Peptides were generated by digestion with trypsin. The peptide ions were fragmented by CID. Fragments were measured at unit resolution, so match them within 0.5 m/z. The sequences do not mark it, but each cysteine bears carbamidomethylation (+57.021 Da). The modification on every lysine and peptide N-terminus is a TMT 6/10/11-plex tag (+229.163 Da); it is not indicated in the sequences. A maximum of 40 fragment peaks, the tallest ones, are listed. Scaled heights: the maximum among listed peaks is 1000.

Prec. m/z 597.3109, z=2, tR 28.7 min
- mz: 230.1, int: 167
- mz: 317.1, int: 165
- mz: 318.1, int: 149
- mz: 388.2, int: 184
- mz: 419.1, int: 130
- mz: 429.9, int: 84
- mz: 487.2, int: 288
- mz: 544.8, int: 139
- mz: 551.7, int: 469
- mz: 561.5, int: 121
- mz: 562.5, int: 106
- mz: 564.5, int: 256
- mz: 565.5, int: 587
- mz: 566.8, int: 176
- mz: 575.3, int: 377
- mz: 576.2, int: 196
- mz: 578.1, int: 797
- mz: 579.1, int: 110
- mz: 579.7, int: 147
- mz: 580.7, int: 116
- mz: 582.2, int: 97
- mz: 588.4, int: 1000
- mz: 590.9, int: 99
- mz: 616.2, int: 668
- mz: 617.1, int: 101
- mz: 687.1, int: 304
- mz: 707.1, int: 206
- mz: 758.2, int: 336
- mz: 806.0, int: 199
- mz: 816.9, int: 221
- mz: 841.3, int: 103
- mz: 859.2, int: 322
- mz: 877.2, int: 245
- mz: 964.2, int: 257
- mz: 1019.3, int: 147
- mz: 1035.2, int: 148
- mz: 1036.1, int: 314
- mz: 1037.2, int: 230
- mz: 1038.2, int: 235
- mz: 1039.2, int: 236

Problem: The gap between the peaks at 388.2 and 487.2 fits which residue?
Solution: gap=99.0; residue=valine (V); residue mass=99.1

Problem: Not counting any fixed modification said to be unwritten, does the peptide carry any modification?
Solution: No, none.

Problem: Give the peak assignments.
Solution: 578.1 y5; 707.1 y6 +E; 806.0 y7 +V; 877.2 y8 +A; 317.1 b1 +S; 388.2 b2 +A; 487.2 b3 +V; 616.2 b4 +E; 687.1 b5 +A; 758.2 b6 +A; 859.2 b7 +T; 1019.3 b8 +C; 841.3 b7-H2O; 588.4 prec-H2O++; 579.1 y5 iso1; 617.1 b4 iso1

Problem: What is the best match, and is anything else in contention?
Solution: SAVEAATCR - high

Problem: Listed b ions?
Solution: b1, b2, b3, b4, b5, b6, b7 and b8.

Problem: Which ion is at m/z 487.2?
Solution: At m/z 487.2 the ion is b3, which denotes the first 3 residues (SAV), charge 1+.

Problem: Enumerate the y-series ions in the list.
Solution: y5, y6, y7 and y8.